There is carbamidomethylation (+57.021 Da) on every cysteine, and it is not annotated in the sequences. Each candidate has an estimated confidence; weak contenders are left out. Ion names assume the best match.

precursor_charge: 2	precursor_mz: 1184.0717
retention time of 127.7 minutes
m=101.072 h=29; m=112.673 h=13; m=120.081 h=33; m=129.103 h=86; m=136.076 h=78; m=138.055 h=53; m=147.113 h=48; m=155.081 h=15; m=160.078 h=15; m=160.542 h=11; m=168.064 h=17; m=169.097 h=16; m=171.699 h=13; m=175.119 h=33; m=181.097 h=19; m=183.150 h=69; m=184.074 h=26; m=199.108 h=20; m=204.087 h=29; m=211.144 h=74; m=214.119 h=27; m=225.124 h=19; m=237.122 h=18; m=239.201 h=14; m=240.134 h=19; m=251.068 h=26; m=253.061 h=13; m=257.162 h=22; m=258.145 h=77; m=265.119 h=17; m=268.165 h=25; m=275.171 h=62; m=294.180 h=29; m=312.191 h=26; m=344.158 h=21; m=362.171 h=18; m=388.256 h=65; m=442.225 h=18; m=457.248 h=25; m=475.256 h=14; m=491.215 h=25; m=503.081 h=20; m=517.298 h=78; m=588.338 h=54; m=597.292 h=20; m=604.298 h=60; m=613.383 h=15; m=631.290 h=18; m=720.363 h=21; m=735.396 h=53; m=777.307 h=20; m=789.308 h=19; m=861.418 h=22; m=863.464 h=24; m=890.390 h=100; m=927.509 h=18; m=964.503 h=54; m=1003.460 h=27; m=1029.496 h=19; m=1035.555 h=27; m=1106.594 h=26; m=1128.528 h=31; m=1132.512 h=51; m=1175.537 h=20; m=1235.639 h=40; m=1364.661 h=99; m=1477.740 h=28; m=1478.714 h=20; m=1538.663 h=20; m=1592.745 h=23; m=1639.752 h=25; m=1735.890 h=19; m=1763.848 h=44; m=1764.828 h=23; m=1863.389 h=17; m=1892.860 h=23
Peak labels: immonium Q = 101.072; immonium F = 120.081; y1-H2O+ = 129.103; immonium Y = 136.076; y1+ = 147.113; int PT-H2O = 181.097; a2+ = 183.150; int PT = 199.108; b2+ = 211.144; int TY-CO = 237.122; y2-H2O+ = 257.162; y2-NH3+ = 258.145; int TY = 265.119; y2+ = 275.171; b3-H2O+ = 294.180; b3+ = 312.191; int PTY-H2O = 344.158; int PTY = 362.171; y3+ = 388.256; b4-H2O+ = 457.248; b4+ = 475.256; int PTYE = 491.215; y4+ = 517.298; y5+ = 588.338; b5+ = 604.298; y6+ = 735.396; y7+ = 863.464; b8+ = 890.390; y8+ = 964.503; b9+ = 1003.460; y9+ = 1035.555; y10+ = 1106.594; b10+ = 1132.512; p-NH3++ = 1175.537; y11+ = 1235.639; y12+ = 1364.661; y13+ = 1477.740; y16+ = 1763.848; y17+ = 1892.860
ID: LPTYEGNDIEEAATQFAELQK (confident, 99%)
Mods: none
Molecular formula: C104H159N25O38
Monoisotopic mass: 2366.1278 Da
Explained intensity: 69%
Bonds covered: 17 of 20
Source protein: ATP synthase subunit d, mitochondrial (D9Q98_000865, A0A9D4TZU9)
Order not shown by the fragments: L1-P2, G6-D8

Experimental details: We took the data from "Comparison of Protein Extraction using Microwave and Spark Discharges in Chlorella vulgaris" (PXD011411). Organism: Chlorella vulgaris. The sample: material: whole cells; treatment: spark discharge; extract: pellet; time: directly processed. Enzyme used for proteolysis: trypsin. How were the spectra acquired? On Q Exactive, using HCD.